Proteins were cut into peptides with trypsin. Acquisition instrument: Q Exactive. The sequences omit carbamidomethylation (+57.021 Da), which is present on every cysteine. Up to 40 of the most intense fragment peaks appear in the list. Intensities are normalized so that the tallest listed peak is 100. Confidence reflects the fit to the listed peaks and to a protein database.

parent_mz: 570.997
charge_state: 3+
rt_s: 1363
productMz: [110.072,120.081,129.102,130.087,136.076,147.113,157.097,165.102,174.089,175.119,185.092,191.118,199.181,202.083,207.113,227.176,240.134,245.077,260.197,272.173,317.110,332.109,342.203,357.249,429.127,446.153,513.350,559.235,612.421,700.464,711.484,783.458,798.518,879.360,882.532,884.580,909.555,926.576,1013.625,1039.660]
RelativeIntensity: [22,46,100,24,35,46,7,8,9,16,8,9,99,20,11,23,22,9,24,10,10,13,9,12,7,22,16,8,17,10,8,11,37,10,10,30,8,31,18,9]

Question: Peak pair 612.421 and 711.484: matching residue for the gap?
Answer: A difference of 99.063 is observed; it matches valine (V), residue mass 99.068.

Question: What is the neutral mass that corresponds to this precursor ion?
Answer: 1709.969 Da, i.e. (m/z − 1.00728) × 3.

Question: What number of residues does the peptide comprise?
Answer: Residues: 15.

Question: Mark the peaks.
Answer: y1 +K (147.113), y2 +I (260.197), y3 +P (357.249), y4 +R (513.350), y5 +V (612.421), y6 +V (711.484), y7 +S (798.518), y8 +Q (926.576), y9 +I (1039.660), b2 +II (227.176), y1-H2O (129.102), y1-NH3 (130.087), y8-NH3 (909.555), a2 (199.181), int NS-CO (174.089), int NS (202.083), int DE (245.077), int NSD (317.110), int SDE (332.109), int NSDE (446.153)

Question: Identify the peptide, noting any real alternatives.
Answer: IINSDEIQSVVRPIK
Conf.: almost certain

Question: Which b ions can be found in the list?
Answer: b2.